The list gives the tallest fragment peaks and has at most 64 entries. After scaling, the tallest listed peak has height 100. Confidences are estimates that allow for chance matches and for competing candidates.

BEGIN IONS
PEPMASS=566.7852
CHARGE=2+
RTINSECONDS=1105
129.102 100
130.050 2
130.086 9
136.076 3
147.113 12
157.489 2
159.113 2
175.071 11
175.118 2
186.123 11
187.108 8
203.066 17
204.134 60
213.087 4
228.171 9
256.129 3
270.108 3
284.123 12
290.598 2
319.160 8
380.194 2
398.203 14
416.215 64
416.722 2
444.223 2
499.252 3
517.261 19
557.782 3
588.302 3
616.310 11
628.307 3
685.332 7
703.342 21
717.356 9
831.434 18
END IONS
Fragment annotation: {"147.113": "y1 +K", "204.134": "y2 +G", "319.160": "y3 +D", "416.215": "y4 +P", "517.261": "y5 +T", "703.342": "y6 +W", "831.434": "y7 +K", "203.066": "b2 +DS", "616.310": "b5 +VKW", "717.356": "b6 +T", "129.102": "y1-H2O", "130.086": "y1-NH3", "186.123": "y2-H2O", "187.108": "y2-NH3", "398.203": "y4-H2O", "499.252": "y5-H2O", "685.332": "y6-H2O", "284.123": "b3-H2O", "175.071": "a2", "557.782": "precursor-H2O++", "213.087": "internal PD", "228.171": "internal VK", "270.108": "internal PDG"}
Proposed peptide: DSVKWTPDGK
Posterior probability: 99%
Competing matches: none
PTMs: none | Monoisotopic mass: 1131.5560 Da | Mass error: -0.2 ppm | Share of listed intensity explained: 94% | Backbone bonds with an ion: 8 of 9 | Precursor neutral mass: 1131.556 Da | Termini: one end was not made by the enzyme | Stretches of unproven order: D1-S2

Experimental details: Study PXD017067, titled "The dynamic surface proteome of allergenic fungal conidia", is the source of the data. The sample was digested using trypsin. For these measurements the instrument was Q Exactive.